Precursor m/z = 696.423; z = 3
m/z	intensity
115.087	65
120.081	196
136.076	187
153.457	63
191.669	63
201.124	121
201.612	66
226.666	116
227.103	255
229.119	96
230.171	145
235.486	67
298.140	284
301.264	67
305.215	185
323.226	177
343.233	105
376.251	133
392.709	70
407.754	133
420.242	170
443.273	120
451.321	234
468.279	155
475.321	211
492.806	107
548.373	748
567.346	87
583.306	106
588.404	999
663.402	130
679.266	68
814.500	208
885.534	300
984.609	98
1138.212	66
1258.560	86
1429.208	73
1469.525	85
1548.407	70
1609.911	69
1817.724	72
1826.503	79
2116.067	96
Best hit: [+304.2071]-AVIPEAVVEVLDPK[+304.2071] 0.99
Calculated mass: 2086.2535 Da
Bond coverage: 9 of 13
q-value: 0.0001
Species: Homo sapiens
Measured neutral mass: 2086.247 Da
Residues whose order the peaks leave open: P4-E5, V8-L11
Assignments:
ion	m/z
y1	451.321
y2	548.373
y3	663.402
b1	376.251
b2	475.321
b3	588.404
b5	814.500
b6	885.534
b7	984.609
int(VE-CO)	201.124
int(PE)	227.103
int(VE)	229.119
int(PEA)	298.140
tag ion	305.215

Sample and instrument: Derived from Homo sapiens. Recorded for this sample: strain: LNCaP; material: nuclear lysate. Digestion: trypsin. Instrument: Orbitrap Exploris 480; fragmentation: HCD.